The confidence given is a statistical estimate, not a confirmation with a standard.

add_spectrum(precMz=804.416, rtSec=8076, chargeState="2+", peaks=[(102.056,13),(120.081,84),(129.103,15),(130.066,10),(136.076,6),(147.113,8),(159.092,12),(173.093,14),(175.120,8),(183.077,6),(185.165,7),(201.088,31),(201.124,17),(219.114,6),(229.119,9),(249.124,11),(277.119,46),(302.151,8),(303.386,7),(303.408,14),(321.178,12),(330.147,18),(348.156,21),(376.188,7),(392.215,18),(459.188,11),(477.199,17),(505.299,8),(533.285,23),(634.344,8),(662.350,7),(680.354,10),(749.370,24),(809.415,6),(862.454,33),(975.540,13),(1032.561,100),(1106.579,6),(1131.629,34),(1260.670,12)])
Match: EAFEVGLIDEIASSK
Est. probability: 99%
Modified residues: none | Theoretical neutral mass: 1606.8090 Da | Intensity explained: 83% | Bond coverage: 12 of 14 | Source protein: Enoyl-CoA delta isomerase 1, mitochondrial (Dmel\CG4594, Q9VL67) | Position in protein: 192-206 | Organism: Drosophila melanogaster | Specificity: one end was not made by the enzyme | Residues the ladder does not order: E1-A2
Peaks accounted for:
147.113 → y1
321.178 → y3
392.215 → y4
505.299 → y5
634.344 → y6
749.370 → y7
862.454 → y8
975.540 → y9
1032.561 → y10
1131.629 → y11
1260.670 → y12
201.088 → b2
348.156 → b3
477.199 → b4
129.103 → y1-H2O
183.077 → b2-H2O
330.147 → b3-H2O
459.188 → b4-H2O
102.056 → a1
173.093 → a2
201.124 → EV-CO internal
219.114 → AF internal
229.119 → EV internal
249.124 → FE-CO internal
277.119 → FE internal
376.188 → FEV internal
120.081 → F immonium

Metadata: Origin (species): Drosophila melanogaster. The proteins were cleaved with trypsin. Precursor fragmentation: HCD.